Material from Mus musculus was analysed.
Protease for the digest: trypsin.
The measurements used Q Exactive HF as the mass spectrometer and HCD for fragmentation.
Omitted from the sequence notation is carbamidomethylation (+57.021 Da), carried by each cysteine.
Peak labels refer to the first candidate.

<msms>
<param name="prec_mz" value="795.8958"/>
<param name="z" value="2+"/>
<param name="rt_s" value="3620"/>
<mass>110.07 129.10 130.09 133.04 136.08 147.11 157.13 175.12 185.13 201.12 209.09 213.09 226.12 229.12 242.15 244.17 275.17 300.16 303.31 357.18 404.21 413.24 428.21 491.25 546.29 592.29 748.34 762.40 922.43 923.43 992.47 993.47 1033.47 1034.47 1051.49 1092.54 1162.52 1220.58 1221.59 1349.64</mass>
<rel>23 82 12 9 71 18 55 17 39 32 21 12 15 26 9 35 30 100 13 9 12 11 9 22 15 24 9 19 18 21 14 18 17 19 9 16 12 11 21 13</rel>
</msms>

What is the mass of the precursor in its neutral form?
Applying (m/z − 1.00728) × 2 yields 1589.777 Da.

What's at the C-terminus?
Lysine (K).

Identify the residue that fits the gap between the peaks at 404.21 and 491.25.
For a gap of 87.04, the match is serine (S), with residue mass 87.03.

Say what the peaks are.
129.10 y1-H2O | 130.09 y1-NH3 | 133.04 C(cam) immonium | 147.11 y1 | 157.13 a2 | 185.13 b2 | 201.12 y2-NH3 | 229.12 internal LD | 242.15 internal LQ | 275.17 y3 | 300.16 b3 | 357.18 internal DLQ | 404.21 y4 | 413.24 b4 | 491.25 y5 | 592.29 y6 | 762.40 y8 | 922.43 y9 | 923.43 y9 iso1 | 1033.47 y10-NH3 | 1034.47 y10-NH3 iso1

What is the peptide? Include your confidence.
ALDLQQCGLTSEGAK
Certainty: 0.99

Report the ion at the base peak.
Peak m/z 300.16 -> b3: the first 3 residues (ALD), charge 1+.

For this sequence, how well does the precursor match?
Error in ppm: +3.2 (calculated m/z 795.8932).

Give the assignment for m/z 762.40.
m/z 762.40 is due to y8, that is, the last 8 residues (GLTSEGAK), charge 1+.

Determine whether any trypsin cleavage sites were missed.
Count: 0.